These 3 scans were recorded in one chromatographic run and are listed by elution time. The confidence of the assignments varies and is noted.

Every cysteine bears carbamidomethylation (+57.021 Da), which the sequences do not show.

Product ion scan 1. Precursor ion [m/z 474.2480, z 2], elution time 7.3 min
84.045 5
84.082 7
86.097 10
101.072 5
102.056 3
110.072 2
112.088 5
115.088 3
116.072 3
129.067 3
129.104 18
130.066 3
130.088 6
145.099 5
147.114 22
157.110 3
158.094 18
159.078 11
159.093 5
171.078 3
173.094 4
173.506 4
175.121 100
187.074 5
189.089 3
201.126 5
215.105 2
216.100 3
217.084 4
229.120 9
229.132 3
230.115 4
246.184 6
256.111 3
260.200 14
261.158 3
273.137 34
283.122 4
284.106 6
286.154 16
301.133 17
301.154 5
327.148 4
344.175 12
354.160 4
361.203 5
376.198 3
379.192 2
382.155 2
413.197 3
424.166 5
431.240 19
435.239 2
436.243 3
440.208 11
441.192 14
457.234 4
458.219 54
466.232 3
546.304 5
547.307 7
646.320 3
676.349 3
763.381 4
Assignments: nothing assigned
What it could be: unassigned

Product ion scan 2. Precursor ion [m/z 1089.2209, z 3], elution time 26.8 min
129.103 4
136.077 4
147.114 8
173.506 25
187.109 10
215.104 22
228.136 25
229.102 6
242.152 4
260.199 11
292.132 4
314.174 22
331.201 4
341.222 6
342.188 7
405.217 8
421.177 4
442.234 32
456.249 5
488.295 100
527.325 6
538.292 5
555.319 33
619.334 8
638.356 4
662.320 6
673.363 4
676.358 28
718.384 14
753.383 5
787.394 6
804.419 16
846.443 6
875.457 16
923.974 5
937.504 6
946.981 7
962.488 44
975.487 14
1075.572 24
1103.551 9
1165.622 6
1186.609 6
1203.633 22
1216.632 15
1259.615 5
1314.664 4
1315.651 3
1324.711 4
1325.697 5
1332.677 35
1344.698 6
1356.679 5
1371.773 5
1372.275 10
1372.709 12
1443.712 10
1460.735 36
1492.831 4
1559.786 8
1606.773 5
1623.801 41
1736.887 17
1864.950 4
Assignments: nothing assigned
What it could be: not identified

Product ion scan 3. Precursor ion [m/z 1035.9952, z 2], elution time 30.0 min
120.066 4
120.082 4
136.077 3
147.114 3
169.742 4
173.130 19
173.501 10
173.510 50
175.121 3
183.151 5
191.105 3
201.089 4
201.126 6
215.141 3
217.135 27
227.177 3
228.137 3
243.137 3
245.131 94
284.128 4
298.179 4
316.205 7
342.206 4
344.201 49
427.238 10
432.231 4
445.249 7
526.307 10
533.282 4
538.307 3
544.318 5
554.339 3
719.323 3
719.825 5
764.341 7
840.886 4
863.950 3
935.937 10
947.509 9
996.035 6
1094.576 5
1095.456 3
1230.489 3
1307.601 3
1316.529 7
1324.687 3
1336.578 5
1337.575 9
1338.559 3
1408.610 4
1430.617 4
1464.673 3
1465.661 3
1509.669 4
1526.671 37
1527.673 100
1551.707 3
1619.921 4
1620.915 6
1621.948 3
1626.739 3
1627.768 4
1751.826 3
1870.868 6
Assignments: nothing assigned
What it could be: no peptide assigned

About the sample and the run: Organism of origin: Saccharomyces cerevisiae. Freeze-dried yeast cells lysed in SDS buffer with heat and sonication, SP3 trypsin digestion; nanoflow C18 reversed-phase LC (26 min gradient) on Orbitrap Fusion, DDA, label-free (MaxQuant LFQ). Conditions of this sample: method: nano C18 LC, Orbitrap Fusion DDA, label-free. Protein digestion was performed with trypsin. Frag. method: HCD.